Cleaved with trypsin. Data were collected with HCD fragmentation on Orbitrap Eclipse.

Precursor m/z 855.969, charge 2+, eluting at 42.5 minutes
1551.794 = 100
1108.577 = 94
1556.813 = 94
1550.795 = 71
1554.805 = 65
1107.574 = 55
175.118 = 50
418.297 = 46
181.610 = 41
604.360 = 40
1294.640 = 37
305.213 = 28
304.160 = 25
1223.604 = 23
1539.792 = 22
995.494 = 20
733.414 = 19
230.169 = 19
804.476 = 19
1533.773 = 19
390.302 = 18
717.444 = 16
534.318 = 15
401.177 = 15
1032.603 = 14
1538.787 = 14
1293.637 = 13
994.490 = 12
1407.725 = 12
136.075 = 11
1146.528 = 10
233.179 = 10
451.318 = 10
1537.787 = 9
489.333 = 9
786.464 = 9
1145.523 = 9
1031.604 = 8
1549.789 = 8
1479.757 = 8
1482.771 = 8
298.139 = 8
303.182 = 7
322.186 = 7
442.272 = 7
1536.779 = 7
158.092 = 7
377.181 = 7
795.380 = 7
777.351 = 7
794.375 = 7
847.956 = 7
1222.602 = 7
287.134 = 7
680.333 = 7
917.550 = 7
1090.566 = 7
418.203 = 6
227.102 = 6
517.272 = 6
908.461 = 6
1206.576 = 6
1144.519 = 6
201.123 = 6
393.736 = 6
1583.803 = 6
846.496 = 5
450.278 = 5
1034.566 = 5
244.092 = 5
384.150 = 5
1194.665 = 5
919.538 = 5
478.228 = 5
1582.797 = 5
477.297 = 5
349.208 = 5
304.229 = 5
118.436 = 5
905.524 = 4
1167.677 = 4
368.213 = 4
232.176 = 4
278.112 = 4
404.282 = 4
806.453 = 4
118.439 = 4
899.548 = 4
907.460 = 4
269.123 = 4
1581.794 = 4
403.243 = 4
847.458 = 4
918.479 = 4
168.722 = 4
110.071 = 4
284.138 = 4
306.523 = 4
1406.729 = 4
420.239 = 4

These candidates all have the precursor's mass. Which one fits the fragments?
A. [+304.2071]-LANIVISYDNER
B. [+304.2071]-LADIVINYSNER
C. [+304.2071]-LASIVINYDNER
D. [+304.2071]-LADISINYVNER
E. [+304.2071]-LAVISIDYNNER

D ([+304.2071]-LADISINYVNER). Count of matched b and y ions: 9 for A, 11 for B, 7 for C, 19 for D and 7 for E.

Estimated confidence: 99%
Marked peaks:
* 136.075 = imm(Y)
* 158.092 = y1-NH3
* 175.118 = y1
* 287.134 = y2-NH3
* 304.160 = y2
* 305.213 = tag ion
* 377.181 = internal NYV
* 390.302 = a1
* 401.177 = y3-NH3
* 418.203 = y3
* 418.297 = b1
* 478.228 = internal SINY
* 489.333 = b2
* 517.272 = y4
* 604.360 = b3
* 680.333 = y5
* 717.444 = b4
* 777.351 = y6-NH3
* 786.464 = b5-H2O
* 794.375 = y6
* 795.380 = y6 isotope
* 804.476 = b5
* 847.458 = precursor-NH3++
* 847.956 = precursor-NH3++ isotope
* 899.548 = b6-H2O
* 907.460 = y7
* 917.550 = b6
* 994.490 = y8
* 1031.604 = b7
* 1107.574 = y9
* 1194.665 = b8
* 1222.602 = y10
* 1293.637 = y11
Probably co-isolated: [+304.2071]-TAGAQLASGTDAAPEAWLEDER, 3+, precursor 855.09. Ions: b2 477.297, b3 534.318, b5 733.414, b6 846.496, y9 1144.519